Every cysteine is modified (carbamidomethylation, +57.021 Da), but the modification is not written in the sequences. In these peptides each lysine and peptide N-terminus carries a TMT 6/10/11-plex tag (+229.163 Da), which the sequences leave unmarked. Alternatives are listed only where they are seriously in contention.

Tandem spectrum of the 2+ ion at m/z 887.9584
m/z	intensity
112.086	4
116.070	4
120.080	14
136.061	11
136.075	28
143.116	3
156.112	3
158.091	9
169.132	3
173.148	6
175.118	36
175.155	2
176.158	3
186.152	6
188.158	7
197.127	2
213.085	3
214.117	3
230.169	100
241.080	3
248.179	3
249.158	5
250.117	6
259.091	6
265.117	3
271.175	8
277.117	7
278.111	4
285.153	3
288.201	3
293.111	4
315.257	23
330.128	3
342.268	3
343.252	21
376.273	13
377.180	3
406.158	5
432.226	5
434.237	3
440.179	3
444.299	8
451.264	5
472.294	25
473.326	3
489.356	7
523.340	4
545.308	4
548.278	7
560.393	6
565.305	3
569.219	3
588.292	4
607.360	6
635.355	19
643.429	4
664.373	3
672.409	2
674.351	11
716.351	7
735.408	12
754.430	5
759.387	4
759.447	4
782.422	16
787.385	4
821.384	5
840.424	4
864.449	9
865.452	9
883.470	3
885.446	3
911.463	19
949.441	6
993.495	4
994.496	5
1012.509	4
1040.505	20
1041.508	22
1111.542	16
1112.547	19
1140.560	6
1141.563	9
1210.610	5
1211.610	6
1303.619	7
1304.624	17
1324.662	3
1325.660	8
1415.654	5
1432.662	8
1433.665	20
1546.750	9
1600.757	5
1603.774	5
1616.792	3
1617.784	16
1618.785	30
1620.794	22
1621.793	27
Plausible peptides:
1. IEYFEEAVNYLR (0.99)
Modified residues: only the fixed ones | Intensity explained: 59% | Neutral mass: 1773.902 Da
Matched peaks: immonium R-NH3 (112.09) | immonium F (120.08) | immonium Y (136.08) | y1-NH3 (158.09) | y1 (175.12) | cleaved tag (230.17) | y2-NH3 (271.18) | int. AVN (285.15) | y2 (288.20) | a1 (315.26) | int. EEA (330.13) | b1 (343.25) | int. VNY (377.18) | int. FEE (406.16) | y3-NH3 (434.24) | int. EYF (440.18) | a2 (444.30) | y3 (451.26) | b2 (472.29) | y4-NH3 (548.28) | y4 (565.31) | int. EYFE (569.22) | a3 (607.36) | b3 (635.36) | y5 (664.37) | y6 (735.41) | a4 (754.43) | b4 (782.42) | y7 (864.45) | y7 M+1 (865.45) | a5 (883.47) | b5 (911.46) | y8 (993.50) | y8 M+1 (994.50) | a6 (1012.51) | b6 (1040.51) | b6 M+1 (1041.51) | b7 (1111.54) | b7 M+1 (1112.55) | y9 (1140.56) | b8 (1210.61) | b8 M+1 (1211.61) | y10 (1303.62) | b9 (1324.66) | y11 (1432.66)

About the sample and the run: Proteins were cut into peptides with trypsin. Fragmentation: HCD.